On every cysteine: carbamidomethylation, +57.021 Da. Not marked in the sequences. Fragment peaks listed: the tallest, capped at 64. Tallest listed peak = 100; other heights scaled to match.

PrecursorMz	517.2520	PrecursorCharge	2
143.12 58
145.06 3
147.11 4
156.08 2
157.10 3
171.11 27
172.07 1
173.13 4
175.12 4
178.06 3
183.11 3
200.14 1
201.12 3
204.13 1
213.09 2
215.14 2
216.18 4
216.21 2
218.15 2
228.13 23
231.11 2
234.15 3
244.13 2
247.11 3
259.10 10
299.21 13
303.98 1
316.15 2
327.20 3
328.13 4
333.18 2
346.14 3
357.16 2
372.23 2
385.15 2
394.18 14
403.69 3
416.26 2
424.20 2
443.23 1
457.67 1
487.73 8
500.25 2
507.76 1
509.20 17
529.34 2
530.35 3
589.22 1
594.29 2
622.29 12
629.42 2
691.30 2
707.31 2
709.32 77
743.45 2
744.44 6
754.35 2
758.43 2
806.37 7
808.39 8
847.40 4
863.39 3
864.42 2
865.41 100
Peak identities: {"147.11": "y1", "218.15": "y2", "333.18": "y3", "594.29": "y5", "709.32": "y6", "806.37": "y7", "403.69": "y7++", "228.13": "b2", "201.12": "y2-NH3", "316.15": "y3-NH3", "691.30": "y6-H2O", "200.14": "a2", "589.22": "int(PDFND)"}
Leading candidate: LNPDFNDAK
Confidence: 0.99
Could also be: none found
Modifications: none
Chemical formula: C45H68N12O16
Share of listed intensity explained: 26%
Source protein: Protein arginine N-methyltransferase 9 (PRMT9, A5PJT3)
Neutral mass: 1032.489 Da

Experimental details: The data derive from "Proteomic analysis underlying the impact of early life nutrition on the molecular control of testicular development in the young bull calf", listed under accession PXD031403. Material from Bos taurus was analysed. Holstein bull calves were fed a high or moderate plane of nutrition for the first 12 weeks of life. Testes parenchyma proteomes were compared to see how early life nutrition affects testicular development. Peptides were produced with trypsin as the protease. Fragment spectra were generated by HCD and measured on Q Exactive.